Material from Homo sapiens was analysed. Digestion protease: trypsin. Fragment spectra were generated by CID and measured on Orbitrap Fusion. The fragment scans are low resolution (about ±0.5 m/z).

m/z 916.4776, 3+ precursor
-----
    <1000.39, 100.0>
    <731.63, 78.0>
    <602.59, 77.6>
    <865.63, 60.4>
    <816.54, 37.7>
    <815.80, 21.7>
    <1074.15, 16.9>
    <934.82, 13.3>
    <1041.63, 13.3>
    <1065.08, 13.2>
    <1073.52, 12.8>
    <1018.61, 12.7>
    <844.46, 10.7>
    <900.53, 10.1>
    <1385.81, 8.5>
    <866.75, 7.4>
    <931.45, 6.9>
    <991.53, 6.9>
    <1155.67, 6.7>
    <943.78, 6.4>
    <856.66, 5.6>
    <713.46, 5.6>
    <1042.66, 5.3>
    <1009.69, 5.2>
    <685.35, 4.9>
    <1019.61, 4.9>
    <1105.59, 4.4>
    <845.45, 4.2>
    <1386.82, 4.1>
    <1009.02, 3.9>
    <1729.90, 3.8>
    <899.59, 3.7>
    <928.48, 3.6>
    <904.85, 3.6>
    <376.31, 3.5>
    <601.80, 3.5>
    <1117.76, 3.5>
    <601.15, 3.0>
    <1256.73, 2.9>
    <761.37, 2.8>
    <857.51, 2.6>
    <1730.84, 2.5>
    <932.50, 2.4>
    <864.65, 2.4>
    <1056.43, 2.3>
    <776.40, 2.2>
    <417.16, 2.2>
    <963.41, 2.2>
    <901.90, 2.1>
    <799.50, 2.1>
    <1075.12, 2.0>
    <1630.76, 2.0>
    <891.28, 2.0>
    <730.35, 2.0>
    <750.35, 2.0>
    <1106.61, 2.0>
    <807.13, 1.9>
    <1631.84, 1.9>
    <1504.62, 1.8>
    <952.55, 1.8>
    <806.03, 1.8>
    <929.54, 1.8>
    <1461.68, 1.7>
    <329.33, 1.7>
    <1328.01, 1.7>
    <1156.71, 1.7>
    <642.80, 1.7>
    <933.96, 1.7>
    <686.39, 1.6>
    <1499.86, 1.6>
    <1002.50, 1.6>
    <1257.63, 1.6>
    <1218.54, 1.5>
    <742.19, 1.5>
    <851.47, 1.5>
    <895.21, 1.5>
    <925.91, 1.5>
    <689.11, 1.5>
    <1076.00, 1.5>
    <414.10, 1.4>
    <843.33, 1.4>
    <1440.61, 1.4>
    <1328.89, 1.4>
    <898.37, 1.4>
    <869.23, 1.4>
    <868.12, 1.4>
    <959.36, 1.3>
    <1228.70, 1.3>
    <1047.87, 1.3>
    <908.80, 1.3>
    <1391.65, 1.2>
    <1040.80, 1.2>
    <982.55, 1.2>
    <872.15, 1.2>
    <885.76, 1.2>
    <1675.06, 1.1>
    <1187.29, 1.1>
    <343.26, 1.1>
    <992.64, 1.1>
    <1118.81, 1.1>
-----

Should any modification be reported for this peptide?
Yes, it carries a TMT 6/10/11-plex tag on the N-terminus and a TMT 6/10/11-plex tag on K21.

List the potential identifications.
1. [+229.1629]-IADGVNEINTENMVSSIEPEK[+229.1629] - 0.99

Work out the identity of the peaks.
376.31: y1; 602.59: y3; 685.35: b5; 686.39: b5 M+1; 713.46: y4-H2O; 731.63: y4; 799.50: b6; 815.80: b13++; 844.46: y5; 845.45: y5 M+1; 856.66: b14-H2O++; 865.63: b14++; 928.48: b7; 929.54: b7 M+1; 931.45: y6; 932.50: y6 M+1; 1000.39: b17-H2O++; 1009.02: b17++; 1018.61: y7; 1019.61: y7 M+1; 1041.63: b8; 1042.66: b8 M+1; 1073.52: b18++; 1117.76: y8; 1118.81: y8 M+1; 1155.67: b9; 1156.71: b9 M+1; 1256.73: b10; 1257.63: b10 M+1; 1385.81: b11; 1386.82: b11 M+1; 1630.76: b13; 1631.84: b13 M+1; 1729.90: b14; 1730.84: b14 M+1

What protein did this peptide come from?
Tyrosine-protein phosphatase non-receptor type 12 (PTPN12, Q05209), residues 309 to 329.

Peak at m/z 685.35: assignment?
Ion: b5. m/z: 685.35. Corresponds to the first 5 residues (IADGV), charge 1+.